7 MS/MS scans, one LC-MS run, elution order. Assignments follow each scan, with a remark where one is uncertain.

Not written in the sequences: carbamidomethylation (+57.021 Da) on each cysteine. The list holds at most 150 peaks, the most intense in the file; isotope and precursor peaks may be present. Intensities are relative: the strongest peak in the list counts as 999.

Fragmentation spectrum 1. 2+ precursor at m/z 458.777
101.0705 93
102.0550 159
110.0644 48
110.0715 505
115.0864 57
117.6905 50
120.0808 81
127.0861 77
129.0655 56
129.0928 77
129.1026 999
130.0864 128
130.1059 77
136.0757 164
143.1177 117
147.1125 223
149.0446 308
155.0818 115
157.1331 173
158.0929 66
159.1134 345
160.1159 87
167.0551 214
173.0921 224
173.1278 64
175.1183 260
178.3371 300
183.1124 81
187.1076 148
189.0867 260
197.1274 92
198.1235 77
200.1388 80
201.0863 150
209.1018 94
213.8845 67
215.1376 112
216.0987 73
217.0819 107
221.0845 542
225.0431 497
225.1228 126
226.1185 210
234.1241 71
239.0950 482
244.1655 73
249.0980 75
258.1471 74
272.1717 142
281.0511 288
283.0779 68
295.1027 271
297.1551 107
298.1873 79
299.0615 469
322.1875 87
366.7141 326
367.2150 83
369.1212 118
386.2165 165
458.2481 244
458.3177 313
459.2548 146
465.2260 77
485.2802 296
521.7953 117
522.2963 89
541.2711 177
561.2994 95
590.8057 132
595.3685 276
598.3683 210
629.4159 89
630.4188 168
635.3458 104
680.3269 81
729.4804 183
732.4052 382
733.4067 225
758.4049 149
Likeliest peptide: KRFVNPR
Est. probability: 0.65
Not ruled out: nothing close
Identified fragments: y(1) +R (175.1183); y(2) +P (272.1717); y(3) +N (386.2165); y(4) +V (485.2802); y(1)-NH3 (158.0929); Imm-F (120.0808)

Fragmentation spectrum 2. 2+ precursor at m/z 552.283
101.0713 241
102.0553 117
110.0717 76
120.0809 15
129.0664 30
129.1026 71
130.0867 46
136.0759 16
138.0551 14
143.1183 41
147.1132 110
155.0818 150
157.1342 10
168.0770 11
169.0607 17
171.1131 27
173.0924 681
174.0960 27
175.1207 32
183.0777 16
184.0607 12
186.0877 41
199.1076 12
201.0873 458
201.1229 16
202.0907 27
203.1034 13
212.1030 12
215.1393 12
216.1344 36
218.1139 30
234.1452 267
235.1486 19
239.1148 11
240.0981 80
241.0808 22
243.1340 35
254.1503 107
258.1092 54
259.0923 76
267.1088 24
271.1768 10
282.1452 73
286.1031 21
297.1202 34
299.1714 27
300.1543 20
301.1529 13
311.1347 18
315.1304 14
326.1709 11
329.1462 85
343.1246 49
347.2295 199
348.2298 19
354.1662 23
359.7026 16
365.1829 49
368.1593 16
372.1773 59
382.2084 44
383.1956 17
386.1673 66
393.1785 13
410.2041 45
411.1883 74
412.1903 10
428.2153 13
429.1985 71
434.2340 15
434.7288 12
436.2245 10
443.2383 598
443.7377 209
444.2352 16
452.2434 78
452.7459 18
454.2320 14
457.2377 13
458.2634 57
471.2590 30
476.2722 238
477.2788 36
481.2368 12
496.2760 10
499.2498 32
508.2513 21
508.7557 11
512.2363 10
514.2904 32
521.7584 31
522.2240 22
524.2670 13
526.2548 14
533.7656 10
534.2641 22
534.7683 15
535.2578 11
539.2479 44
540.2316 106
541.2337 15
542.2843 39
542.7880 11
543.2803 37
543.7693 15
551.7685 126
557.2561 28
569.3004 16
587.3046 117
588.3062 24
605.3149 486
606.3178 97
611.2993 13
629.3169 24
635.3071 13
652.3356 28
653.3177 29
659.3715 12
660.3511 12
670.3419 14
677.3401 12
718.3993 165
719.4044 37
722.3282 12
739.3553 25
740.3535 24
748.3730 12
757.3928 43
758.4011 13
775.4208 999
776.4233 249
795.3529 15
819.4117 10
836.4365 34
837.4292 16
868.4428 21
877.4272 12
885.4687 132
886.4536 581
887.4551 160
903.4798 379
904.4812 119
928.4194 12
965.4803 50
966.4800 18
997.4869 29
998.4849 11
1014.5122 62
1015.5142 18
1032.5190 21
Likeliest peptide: EAGAVETADLK
Est. probability: 0.55
Not ruled out: nothing close
Identified fragments: y(1) +K (147.1132); y(7) (775.4208); y(9) +GA (903.4798); y(9)(2+) (452.2434); b(2) +EA (201.0873); b(3) +G (258.1092); b(4) +A (329.1462); b(5) +V (428.2153); b(6) +E (557.2561); y(1)-H2O (129.1026); y(1)-NH3 (130.0867); y(9)-H2O (885.4687); y(9)-NH3 (886.4536); y(9)-H2O(2+) (443.2383); b(2)-H2O (183.0777); b(3)-H2O (240.0981); b(4)-H2O (311.1347); b(5)-H2O (410.2041); b(6)-H2O (539.2479); a(1) (102.0553); a(2) (173.0924); a(4) (301.1529); prec-H2O(2+) (543.2803); prec-NH3(2+) (543.7693); internal AG-CO (101.0713); internal AG (129.0664); internal AV-CO (143.1183); internal AV (171.1131); internal AVE-H2O (282.1452); internal AGAV (299.1714); internal AVE (300.1543); a(2)+i (174.0960); b(2)+i (202.0907); y(9)-H2O(2+)+i (443.7377); y(9)-H2O(2+)+2i (444.2352); y(9)(2+)+i (452.7459); y(7)+i (776.4233); y(9)-NH3+i (887.4551); y(9)+i (904.4812)

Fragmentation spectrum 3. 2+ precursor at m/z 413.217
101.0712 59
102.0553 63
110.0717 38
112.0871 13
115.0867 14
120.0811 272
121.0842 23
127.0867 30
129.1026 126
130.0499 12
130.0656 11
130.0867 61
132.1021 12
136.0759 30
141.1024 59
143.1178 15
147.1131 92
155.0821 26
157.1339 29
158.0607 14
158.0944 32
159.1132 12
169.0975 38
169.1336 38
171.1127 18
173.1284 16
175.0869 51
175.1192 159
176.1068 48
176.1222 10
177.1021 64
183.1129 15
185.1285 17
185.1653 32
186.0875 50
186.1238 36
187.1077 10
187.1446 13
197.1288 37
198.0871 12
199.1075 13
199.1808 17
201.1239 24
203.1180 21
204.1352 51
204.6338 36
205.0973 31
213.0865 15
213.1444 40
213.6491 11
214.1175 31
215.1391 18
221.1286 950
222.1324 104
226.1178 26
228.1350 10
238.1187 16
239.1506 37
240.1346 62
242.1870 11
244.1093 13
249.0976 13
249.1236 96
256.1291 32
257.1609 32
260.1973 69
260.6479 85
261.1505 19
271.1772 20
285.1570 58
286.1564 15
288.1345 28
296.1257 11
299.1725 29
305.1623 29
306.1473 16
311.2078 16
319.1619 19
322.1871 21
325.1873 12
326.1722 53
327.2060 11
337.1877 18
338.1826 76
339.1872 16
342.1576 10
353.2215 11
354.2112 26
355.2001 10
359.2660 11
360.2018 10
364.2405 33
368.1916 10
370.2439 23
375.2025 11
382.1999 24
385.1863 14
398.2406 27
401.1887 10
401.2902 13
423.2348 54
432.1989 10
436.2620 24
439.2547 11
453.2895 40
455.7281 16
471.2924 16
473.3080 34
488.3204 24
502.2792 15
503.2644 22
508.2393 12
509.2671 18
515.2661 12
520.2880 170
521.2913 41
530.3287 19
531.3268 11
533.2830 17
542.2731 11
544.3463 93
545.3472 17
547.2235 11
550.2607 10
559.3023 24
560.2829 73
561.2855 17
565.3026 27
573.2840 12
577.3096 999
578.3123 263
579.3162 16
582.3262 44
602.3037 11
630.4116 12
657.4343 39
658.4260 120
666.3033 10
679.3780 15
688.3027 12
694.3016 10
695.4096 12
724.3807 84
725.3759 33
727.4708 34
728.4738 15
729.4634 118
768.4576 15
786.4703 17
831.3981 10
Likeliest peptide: unassigned

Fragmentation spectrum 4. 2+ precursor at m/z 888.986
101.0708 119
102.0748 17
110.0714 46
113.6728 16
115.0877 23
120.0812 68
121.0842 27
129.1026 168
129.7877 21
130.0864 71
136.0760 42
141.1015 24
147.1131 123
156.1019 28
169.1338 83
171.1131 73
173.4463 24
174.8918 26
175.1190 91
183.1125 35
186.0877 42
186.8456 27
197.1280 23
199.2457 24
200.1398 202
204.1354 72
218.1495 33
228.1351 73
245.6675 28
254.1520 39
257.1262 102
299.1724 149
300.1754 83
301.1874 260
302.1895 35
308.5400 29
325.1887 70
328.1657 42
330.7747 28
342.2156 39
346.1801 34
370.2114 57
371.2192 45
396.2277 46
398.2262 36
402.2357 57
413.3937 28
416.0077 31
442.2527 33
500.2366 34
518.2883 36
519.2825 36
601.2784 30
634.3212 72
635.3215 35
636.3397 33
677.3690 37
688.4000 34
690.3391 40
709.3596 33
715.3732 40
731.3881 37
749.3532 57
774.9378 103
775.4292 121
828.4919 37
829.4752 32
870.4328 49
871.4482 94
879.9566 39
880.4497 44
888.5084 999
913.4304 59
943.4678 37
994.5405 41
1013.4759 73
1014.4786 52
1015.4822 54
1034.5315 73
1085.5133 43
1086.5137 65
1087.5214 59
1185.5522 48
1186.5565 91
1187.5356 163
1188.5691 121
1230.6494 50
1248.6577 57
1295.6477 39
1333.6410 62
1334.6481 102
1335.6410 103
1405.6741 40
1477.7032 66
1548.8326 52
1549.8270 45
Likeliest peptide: no peptide assigned

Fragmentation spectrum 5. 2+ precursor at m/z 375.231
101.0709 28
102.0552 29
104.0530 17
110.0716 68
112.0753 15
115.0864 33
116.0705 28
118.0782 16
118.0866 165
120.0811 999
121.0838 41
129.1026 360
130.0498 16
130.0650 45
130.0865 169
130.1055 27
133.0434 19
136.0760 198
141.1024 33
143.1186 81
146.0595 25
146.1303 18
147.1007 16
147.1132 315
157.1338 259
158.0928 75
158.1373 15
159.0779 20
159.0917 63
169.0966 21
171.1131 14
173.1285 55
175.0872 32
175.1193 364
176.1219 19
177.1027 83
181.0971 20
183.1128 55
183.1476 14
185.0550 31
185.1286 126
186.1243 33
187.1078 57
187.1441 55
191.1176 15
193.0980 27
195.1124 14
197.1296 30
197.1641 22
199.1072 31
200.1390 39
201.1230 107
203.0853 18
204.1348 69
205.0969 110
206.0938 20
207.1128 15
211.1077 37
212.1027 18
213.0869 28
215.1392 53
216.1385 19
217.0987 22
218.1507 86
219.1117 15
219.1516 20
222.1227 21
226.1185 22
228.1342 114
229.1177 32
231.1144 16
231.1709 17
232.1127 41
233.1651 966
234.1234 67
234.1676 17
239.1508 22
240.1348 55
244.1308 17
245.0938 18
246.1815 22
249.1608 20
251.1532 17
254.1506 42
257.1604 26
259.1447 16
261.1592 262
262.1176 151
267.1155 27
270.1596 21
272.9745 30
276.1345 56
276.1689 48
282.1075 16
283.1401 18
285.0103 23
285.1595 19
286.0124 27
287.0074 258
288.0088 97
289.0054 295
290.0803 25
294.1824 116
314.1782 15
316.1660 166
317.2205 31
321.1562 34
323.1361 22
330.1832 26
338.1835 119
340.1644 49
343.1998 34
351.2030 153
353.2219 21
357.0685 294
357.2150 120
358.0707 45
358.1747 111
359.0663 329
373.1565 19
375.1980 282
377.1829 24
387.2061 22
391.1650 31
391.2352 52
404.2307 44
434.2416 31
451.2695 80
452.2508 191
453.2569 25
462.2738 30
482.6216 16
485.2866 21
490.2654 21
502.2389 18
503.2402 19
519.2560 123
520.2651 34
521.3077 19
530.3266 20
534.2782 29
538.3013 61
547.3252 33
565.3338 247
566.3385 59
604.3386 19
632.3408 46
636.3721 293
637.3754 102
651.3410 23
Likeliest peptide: LALTGFK
Est. probability: 0.95
Not ruled out: nothing close
Calculated mass: 748.4483 Da
Share of listed intensity explained: 31%
Bonds covered: 6 of 6
Protein match: 3'3'-cGAMP-specific phosphodiesterase 2 (VC_A0210, Q9KMV8)
Identified fragments: y(1) +K (147.1132); y(2) +F (294.1824); y(3) +G (351.2030); y(4) +T (452.2508); y(5) +L (565.3338); y(6) +A (636.3721); b(2) +LA (185.1286); y(1)-H2O (129.1026); y(1)-NH3 (130.0865); y(2)-H2O (276.1689); y(4)-H2O (434.2416); y(5)-H2O (547.3252); a(2) (157.1338); internal ALTG (343.1998); Imm-F (120.0811); Imm-F+i (121.0838); a(2)+i (158.1373); y(4)+i (453.2569); y(5)+i (566.3385); y(6)+i (637.3754)

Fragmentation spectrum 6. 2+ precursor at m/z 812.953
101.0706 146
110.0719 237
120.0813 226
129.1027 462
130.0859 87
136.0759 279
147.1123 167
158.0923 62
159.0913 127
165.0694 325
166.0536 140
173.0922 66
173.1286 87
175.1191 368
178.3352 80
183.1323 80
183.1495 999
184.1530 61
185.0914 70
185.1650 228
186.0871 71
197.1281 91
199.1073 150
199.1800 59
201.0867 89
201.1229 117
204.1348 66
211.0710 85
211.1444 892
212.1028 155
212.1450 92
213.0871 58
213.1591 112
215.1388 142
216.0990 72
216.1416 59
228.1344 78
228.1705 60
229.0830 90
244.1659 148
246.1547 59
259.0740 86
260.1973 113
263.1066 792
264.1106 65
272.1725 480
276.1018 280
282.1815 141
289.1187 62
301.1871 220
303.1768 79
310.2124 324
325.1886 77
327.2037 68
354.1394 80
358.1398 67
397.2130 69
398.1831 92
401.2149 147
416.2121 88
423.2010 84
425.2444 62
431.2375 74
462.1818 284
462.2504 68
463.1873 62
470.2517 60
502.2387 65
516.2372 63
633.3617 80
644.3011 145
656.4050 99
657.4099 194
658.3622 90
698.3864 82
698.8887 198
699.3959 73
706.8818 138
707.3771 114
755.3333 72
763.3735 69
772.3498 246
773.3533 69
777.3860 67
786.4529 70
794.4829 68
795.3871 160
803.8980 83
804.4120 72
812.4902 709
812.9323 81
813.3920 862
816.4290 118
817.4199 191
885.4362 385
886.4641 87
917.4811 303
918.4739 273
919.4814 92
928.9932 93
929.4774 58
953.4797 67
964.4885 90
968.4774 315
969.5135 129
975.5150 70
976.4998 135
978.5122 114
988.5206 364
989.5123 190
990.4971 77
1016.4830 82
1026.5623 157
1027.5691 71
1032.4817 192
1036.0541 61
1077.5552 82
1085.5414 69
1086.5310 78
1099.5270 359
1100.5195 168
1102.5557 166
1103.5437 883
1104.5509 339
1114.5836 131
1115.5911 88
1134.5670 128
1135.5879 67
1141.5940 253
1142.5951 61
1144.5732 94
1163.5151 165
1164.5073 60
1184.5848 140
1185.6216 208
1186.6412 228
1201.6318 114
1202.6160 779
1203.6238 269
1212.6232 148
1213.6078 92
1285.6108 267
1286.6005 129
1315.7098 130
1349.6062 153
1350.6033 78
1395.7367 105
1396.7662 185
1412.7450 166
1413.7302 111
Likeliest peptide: none found
Part of the spectrum fits: LVPIVNATSANIQQR, charge 2, m/z 812.46; its peaks: y(1) (175.1191); b(2) (213.1591); y(2) (303.1768); b(3) (310.2124); y(3) (431.2375); y(5) (658.3622); y(7) (816.4290); y(8) (917.4811); y(9) (988.5206); y(10) (1102.5557); y(11) (1201.6318)

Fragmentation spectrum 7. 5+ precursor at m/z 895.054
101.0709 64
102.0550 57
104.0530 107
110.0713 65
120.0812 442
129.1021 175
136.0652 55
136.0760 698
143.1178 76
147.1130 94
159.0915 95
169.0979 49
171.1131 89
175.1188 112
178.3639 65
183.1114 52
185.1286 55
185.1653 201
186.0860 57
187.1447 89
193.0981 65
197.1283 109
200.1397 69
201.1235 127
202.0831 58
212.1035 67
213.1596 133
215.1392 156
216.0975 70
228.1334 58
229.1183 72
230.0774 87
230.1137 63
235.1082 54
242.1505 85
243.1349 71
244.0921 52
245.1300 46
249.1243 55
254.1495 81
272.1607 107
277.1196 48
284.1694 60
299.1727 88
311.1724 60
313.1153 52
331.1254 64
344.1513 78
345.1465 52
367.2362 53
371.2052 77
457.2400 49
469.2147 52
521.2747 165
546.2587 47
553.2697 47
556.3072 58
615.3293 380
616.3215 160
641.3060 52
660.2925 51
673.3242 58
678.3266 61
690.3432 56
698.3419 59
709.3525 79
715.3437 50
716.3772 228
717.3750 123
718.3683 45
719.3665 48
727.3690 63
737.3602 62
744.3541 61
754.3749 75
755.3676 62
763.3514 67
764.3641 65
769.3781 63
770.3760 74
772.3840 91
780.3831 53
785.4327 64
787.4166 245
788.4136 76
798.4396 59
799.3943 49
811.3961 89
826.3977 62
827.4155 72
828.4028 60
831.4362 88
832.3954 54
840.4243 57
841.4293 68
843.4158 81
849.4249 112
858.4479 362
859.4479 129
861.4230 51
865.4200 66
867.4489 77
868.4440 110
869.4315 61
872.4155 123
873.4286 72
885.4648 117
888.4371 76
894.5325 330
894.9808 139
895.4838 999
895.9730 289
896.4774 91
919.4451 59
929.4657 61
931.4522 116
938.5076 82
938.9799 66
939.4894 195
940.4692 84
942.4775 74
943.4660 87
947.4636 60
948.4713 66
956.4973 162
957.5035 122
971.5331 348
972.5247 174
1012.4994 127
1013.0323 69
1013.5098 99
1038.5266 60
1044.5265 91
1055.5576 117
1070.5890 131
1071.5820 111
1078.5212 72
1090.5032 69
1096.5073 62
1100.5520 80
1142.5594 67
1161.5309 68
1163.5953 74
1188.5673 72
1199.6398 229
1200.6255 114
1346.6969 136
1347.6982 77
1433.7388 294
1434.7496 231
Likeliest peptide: no reliable match

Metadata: The sample was taken from Vibrio cholerae O1 biovar El Tor str. N16961. The sample: strain: N16961; material: membrane fraction; fraction: gel band 10. Proteins were subjected to digestion with trypsin. The instrument was Orbitrap Fusion Lumos.